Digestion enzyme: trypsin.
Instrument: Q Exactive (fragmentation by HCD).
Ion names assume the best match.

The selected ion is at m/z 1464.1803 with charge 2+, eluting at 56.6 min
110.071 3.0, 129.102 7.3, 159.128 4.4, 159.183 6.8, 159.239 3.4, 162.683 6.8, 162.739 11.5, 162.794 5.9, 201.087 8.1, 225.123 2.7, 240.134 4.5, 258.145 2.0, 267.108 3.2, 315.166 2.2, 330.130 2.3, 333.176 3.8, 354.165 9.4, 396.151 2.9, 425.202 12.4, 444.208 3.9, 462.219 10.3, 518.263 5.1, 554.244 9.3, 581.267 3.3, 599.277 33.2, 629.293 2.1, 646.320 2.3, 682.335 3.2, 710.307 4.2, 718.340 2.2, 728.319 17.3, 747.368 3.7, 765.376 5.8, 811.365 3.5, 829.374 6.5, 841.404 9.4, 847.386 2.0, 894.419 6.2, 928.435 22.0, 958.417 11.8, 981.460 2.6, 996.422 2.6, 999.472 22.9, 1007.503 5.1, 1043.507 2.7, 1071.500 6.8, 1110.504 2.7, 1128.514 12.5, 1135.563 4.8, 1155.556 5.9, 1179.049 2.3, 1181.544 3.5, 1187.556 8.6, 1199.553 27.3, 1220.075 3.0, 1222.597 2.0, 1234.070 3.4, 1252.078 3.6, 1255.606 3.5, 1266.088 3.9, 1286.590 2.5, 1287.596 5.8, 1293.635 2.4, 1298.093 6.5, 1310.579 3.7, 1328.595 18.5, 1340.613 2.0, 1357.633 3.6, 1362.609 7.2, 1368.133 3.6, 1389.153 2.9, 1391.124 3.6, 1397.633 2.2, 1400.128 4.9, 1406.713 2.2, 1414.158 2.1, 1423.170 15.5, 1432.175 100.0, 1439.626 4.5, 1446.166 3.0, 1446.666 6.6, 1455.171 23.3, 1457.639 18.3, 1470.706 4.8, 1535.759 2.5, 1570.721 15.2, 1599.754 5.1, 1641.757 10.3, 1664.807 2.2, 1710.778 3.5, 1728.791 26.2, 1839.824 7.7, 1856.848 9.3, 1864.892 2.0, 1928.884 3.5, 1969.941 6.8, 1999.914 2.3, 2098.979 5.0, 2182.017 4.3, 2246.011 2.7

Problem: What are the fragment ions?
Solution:
1432.18	prec-64^2
599.28	y5
1199.55	b10
1728.79	b15
1455.17	prec-18^2
999.47	y9
928.44	y8
1328.60	y12
1457.64	y13
728.32	y6
1570.72	y14
1128.51	y10
425.20	b4
958.42	b8
462.22	y4
1641.76	y15
841.40	y7
354.17	b3
1856.85	y17
554.24	b5
1187.56	y21^2
201.09	int(EA)
1839.82	y17-17
129.10	y1-18
1362.61	b24^2
1071.50	b9
1969.94	y18
1298.09	b23^2
829.37	b7
894.42	b8-64
1155.56	y21-64^2
765.38	b7-64
1287.60	y23^2
518.26	int(KM[+15.9949]EL)
1007.50	b9-64
1599.75	b14
2098.98	y19
1470.71	b13
1135.56	b10-64
240.13	int(EK-18)
1439.63	y13-18
2182.02	b20-18
710.31	y6-18
444.21	y4-18
333.18	y3
1310.58	y12-18
1252.08	y22^2
1357.63	b12
1391.12	b25^2
1181.54	b10-18
1710.78	b15-18
1928.88	b17
811.37	b7-18
581.27	y5-18
682.34	b6
267.11	int(EH)
110.07	imm. H
1220.08	y22-64^2
396.15	int(EHE)
1110.50	y10-18
225.12	b2
2246.01	y20
1043.51	a9
981.46	y9-18
1535.76	b14-64
1286.59	b11
1293.64	b12-64
330.13	int(EAE)
1179.05	y21-17^2
1999.91	b18
1664.81	b15-64
315.17	y3-18
1406.71	b13-64
258.15	int(EK)
1340.61	b12-17
1222.60	b11-64

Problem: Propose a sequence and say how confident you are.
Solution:
1. [-17.0265]-QLEAEKM[+15.9949]ELQSALEEAEASLEHEEGK - 99%

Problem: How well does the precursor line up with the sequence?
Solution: The m/z calculates to 1464.1768, so the error is +2.4 ppm.

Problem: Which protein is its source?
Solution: Myosin-7 (MYH7, P12883), residues 1532 to 1557.